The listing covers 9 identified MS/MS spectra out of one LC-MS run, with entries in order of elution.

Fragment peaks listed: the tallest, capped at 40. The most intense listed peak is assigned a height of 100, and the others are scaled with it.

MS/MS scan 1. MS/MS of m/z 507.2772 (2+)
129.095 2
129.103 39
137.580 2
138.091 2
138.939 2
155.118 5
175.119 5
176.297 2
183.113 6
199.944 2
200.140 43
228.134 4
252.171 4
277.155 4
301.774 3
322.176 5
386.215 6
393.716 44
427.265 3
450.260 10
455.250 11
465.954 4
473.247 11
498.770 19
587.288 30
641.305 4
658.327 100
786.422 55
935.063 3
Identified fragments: 175.119 y1 | 200.140 a2 | 228.134 b2 | 386.215 y3 | 393.716 y7++ | 427.265 b4 | 450.260 y8++ | 473.247 y4 | 498.770 precursor-NH3++ | 587.288 y5 | 641.305 y6-NH3 | 658.327 y6 | 786.422 y7
Candidates, best first:
1. NLKANSPNR (confidence 99%)
PTMs: none
Chemical formula: C41H72N16O14
Matched intensity: 78%
Organism: Homo sapiens
Residues the ladder does not order: P7-N8

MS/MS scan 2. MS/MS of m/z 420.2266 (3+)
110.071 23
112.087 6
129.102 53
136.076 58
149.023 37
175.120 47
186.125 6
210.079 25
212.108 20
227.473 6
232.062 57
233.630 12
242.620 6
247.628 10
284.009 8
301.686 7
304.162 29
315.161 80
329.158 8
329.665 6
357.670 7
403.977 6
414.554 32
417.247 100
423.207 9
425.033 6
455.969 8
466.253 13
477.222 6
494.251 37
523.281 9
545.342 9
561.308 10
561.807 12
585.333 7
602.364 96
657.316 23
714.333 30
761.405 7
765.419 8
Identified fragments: 110.071 imm(H) | 112.087 imm(R-NH3) | 136.076 imm(Y) | 175.120 y1 | 186.125 internal GK | 212.108 b3++ | 247.628 b4++ | 301.686 y5++ | 304.162 y2 | 329.158 b5++ | 357.670 b6++ | 414.554 precursor-NH3+++ | 417.247 y3 | 423.207 b3 | 466.253 a4 | 477.222 b4-NH3 | 494.251 b4 | 545.342 y4 | 561.308 y9++ | 561.807 y9++ isotope | 585.333 y5-NH3 | 602.364 y5 | 657.316 b5 | 714.333 b6 | 765.419 y6
Candidates, best first:
1. HREAYGKLER (confidence 99%)
PTMs: none
Chemical formula: C54H87N19O16
Matched intensity: 65%
Organism: Homo sapiens
Residues the ladder does not order: R2-E3

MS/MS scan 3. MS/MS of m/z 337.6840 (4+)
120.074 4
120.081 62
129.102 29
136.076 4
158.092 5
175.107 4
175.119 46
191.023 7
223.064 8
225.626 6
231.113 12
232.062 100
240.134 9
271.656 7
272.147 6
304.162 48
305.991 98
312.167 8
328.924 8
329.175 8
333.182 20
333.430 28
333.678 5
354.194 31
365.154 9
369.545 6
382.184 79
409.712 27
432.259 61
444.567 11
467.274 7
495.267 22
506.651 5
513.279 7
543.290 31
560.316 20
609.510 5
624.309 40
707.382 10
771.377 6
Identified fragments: 120.081 imm(F) | 158.092 y1-NH3 | 175.119 y1 | 271.656 y4-H2O++ | 272.147 y4-NH3++ | 304.162 y2 | 312.167 b5-H2O++ | 333.182 precursor-H2O++++ | 333.430 precursor-NH3++++ | 333.678 precursor-NH3++++ isotope | 354.194 y5++ | 382.184 b3-NH3 | 409.712 y6-H2O++ | 432.259 y3 | 495.267 b4-NH3 | 513.279 internal NRLE | 543.290 y4-NH3 | 560.316 y4 | 624.309 b5-NH3 | 707.382 y5 | 771.377 b6-NH3
Candidates, best first:
1. QNRLEFQKER (confidence 99%)
PTMs: none
Chemical formula: C57H94N20O18
Matched intensity: 63%
Organism: Homo sapiens
Residues the ladder does not order: Q1-E5

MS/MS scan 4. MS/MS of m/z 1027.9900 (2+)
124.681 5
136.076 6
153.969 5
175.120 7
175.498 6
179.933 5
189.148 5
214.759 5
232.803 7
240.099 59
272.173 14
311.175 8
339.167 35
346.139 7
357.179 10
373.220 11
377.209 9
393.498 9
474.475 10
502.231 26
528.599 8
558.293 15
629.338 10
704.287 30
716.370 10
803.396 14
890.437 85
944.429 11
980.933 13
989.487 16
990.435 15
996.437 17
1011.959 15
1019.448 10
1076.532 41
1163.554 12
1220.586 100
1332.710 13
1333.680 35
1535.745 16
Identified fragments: 136.076 imm(Y) | 175.120 y1 | 240.099 b2-H2O | 272.173 y2 | 339.167 b3-H2O | 357.179 b3 | 373.220 y3 | 502.231 b4-H2O | 558.293 y5 | 629.338 y6 | 704.287 b6-H2O | 716.370 y7 | 803.396 y8 | 890.437 y9 | 989.487 y10 | 1076.532 y11 | 1163.554 y12 | 1220.586 y13 | 1333.680 y14 | 1535.745 y16
Candidates, best first:
1. (+42.01)-TNVYSDLGSSVSSSAGQTPR (confidence 99%)
PTMs: acetylation on the N-terminus
Chemical formula: C84H135N25O35
Matched intensity: 75%
Organism: Homo sapiens
Residues the ladder does not order: T1-V3, S5-D6, G16-Q17

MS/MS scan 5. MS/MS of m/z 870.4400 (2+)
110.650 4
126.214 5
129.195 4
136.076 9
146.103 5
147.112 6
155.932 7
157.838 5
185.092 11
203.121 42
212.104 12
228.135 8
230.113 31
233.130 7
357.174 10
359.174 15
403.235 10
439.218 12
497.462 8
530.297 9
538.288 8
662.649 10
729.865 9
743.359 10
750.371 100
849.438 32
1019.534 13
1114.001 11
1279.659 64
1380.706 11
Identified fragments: 136.076 imm(Y) | 147.112 y1 | 203.121 a2 | 212.104 internal QT-H2O | 228.135 internal VQ | 230.113 internal QT | 359.174 b3 | 439.218 y3 | 530.297 internal PYGIV | 538.288 y4 | 750.371 y6 | 849.438 y7 | 1019.534 y9 | 1279.659 y11 | 1380.706 y12
Candidates, best first:
1. MVQTPYGIVPDVYEK with an M+1 precursor (confidence 90%)
PTMs: none
Chemical formula: C80H123N17O24S
Matched intensity: 76%
Organism: Homo sapiens
Residues the ladder does not order: M1-Q3, P5-Y6, G7-I8, P10-D11, Y13-E14

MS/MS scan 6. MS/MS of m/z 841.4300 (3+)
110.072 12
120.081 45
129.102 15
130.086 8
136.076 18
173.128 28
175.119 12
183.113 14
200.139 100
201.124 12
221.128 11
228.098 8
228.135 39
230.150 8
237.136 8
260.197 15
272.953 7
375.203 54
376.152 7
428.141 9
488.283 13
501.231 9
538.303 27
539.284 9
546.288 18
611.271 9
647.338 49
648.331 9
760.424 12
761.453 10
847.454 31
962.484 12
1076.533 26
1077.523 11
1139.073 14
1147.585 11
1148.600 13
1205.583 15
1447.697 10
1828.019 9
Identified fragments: 120.081 imm(F) | 129.102 y1-H2O | 130.086 y1-NH3 | 260.197 y2 | 538.303 b9++ | 546.288 y5 | 647.338 y6 | 760.424 y7 | 847.454 y8 | 962.484 y9 | 1076.533 y10 | 1205.583 y11 | 1447.697 y13
Candidates, best first:
1. (+43.01)-VSFLEKKVTELENDSLTNGDLK (confidence 90%)
PTMs: carbamylation on the N-terminus
Chemical formula: C109H180N28O40
Matched intensity: 38%
Organism: Homo sapiens
Residues the ladder does not order: V1-T9, E10-L11, N18-D20, L21-K22

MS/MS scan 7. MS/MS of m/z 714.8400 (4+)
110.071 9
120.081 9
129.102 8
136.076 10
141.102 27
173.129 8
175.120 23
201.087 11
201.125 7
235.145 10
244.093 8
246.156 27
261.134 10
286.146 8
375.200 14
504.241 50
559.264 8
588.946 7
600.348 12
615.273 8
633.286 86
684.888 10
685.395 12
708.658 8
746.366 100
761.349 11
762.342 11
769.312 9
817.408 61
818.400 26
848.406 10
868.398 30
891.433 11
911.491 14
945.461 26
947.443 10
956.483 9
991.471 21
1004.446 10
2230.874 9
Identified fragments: 110.071 imm(H) | 175.120 y1 | 201.087 internal AE | 244.093 internal DQ | 246.156 y2 | 261.134 b2-H2O | 375.200 y3 | 504.241 y4 | 615.273 y5-H2O | 633.286 y5 | 746.366 y6 | 761.349 b6-H2O | 817.408 y7 | 945.461 y8 | 947.443 b16-H2O++ | 991.471 b8-H2O
Candidates, best first:
1. (+42.01)-VHELEEMVKDQETTAEQALEEEAR (confidence 90%)
PTMs: acetylation on the N-terminus
Chemical formula: C118H190N32O48S
Matched intensity: 63%
Organism: Homo sapiens
Residues the ladder does not order: V1-E16

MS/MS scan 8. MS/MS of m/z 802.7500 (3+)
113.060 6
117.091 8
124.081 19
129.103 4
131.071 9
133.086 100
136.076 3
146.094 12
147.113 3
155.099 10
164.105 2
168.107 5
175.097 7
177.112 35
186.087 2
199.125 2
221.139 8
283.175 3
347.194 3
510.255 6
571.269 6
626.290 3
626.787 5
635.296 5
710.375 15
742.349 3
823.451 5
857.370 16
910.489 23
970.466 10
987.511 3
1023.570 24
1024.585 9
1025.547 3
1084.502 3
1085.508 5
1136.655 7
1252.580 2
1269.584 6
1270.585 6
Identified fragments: 129.103 y1-H2O | 136.076 imm(Y) | 147.113 y1 | 347.194 y3 | 510.255 y4 | 571.269 b10++ | 626.290 b11-H2O++ | 626.787 b11-NH3++ | 635.296 b11++ | 710.375 y6 | 742.349 b6 | 823.451 y7 | 857.370 b7 | 910.489 y8 | 970.466 b8 | 1023.570 y9 | 1084.502 b9 | 1085.508 b9 isotope | 1136.655 y10 | 1269.584 b11 | 1270.585 b11 isotope
Candidates, best first:
1. LRDQNDDLNGQILSLSLYEAK with an M+1 precursor (confidence 90%)
PTMs: none
Chemical formula: C103H169N29O37
Matched intensity: 39%
Organism: Homo sapiens
Residues the ladder does not order: L1-D6, S16-L17, E19-A20

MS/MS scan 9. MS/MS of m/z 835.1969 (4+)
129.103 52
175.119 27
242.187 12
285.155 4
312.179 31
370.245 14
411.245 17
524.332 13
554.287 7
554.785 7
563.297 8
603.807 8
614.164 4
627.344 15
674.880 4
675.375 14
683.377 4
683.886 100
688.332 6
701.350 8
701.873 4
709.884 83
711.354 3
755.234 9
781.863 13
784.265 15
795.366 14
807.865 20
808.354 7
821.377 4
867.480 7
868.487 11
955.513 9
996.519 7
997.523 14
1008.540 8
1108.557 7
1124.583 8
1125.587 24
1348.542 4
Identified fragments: 175.119 y1 | 312.179 y2 | 370.245 internal LKQ | 411.245 y3 | 524.332 y4 | 554.287 y9-NH3++ | 554.785 y9-NH3++ isotope | 701.350 b13++ | 867.480 y7 | 996.519 y8 | 1124.583 y9
Candidates, best first:
1. KVTELENDSLTNGDLKSKLKQENTQLVHR (confidence 90%)
PTMs: none
Chemical formula: C141H241N43O50
Matched intensity: 23%
Organism: Homo sapiens
Residues the ladder does not order: K1-G13, D14-K20, N23-Q25

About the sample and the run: Sample source (organism): Homo sapiens. Cleaved with trypsin. Frag. method: HCD.